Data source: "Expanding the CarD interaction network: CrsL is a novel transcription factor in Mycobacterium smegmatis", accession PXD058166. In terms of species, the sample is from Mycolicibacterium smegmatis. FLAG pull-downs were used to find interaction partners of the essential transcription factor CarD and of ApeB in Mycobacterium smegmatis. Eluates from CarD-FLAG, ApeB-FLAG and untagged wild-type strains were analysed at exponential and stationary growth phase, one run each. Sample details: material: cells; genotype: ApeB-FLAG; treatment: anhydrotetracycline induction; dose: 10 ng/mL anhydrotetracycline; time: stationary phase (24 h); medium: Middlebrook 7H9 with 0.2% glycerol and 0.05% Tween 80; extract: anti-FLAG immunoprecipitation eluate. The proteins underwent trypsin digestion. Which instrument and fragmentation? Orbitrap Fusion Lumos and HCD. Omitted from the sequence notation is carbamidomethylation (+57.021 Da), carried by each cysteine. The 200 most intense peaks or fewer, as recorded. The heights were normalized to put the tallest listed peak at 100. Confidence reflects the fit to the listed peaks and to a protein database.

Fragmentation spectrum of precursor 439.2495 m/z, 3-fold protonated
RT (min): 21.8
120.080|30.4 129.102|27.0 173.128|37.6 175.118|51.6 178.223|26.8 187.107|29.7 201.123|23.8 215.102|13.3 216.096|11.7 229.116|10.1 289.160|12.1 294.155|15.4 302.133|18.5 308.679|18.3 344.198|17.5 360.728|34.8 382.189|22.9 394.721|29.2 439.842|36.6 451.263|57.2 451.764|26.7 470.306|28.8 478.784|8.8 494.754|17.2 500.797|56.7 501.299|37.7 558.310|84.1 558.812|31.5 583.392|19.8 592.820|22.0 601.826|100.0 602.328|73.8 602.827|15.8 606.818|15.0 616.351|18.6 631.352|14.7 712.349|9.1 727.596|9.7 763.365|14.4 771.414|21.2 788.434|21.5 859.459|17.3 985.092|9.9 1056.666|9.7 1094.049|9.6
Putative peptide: LSDVLTAPSTRR (0.99)
Chemical formula: C55H98N18O19; Calculated monoisotopic mass: 1314.7256 Da; Error: +0.8 ppm; Intensity explained: 66%; Backbone bonds with an ion: 8 of 11; Measured neutral mass: 1314.727 Da
Annotation: 601.83 y11^2+, 558.31 y10^2+, 602.33 y11^2+ 13C, 451.26 y8^2+, 500.80 y9^2+, 175.12 y1, 501.30 y9^2+ 13C, 173.13 a2, 558.81 y10^2+ 13C, 187.11 int. DV-CO, 394.72 y7^2+, 451.76 y8^2+ 13C, 201.12 b2, 592.82 y11-H2O^2+, 788.43 y7, 771.41 y7-NH3, 616.35 y5, 302.13 int. SDV, 308.68 y5^2+, 344.20 y6^2+, 602.83 y11^2+ 13C2, 215.10 int. DV